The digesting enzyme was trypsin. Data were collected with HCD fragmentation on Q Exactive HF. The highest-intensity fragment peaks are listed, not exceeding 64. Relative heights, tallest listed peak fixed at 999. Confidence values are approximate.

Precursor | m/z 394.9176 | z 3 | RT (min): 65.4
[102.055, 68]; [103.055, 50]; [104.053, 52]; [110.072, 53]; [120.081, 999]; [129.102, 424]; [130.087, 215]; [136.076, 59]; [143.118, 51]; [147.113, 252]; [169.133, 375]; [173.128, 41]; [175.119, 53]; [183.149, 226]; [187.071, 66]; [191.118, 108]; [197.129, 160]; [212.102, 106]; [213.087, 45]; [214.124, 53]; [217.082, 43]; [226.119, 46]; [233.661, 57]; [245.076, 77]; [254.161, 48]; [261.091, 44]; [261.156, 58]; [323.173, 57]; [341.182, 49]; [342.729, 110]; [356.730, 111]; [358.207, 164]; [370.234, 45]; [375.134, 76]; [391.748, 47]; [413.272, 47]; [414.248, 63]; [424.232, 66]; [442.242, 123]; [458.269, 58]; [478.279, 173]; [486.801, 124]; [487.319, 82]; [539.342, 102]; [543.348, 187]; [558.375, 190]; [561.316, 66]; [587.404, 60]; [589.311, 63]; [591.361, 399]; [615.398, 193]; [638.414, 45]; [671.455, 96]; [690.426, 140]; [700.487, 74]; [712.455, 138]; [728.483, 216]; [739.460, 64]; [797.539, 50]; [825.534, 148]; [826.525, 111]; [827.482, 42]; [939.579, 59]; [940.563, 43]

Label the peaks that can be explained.
y1 +K 147.113
y2 +N 261.156
y3 +P 358.207
y8++ 486.801
y9++ +I 543.348
b4++ 233.661
b6 +VF 712.455
b6++ 356.730
b7 +L 825.534
b7++ 413.272
y1-H2O 129.102
y1-NH3 130.087
y3-NH3 341.182
a2 183.149
a7 797.539
imm(F) 120.081

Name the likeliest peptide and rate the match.
PIVRVFLPNK
Est. probability: 99%